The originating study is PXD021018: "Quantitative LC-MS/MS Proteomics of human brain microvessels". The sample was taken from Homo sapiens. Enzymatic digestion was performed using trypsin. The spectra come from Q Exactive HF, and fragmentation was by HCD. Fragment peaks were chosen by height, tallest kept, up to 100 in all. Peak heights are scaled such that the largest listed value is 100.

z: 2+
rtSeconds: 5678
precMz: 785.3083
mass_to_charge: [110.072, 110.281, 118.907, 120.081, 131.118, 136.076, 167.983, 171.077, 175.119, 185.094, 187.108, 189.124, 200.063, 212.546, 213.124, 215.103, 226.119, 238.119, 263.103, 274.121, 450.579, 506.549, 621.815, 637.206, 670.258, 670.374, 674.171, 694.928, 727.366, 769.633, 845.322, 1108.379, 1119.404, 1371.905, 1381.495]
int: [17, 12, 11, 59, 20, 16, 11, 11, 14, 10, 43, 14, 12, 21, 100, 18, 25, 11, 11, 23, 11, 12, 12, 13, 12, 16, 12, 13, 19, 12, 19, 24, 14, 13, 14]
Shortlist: {"LC[Carbamidomethyl]GDDHFC[Carbamidomethyl]NFDVA": "80%"}
Peak identities:
y2	189.124
b2	274.121
b7	845.322
b9	1119.404
b11	1381.495
imm. H	110.072
imm. F	120.081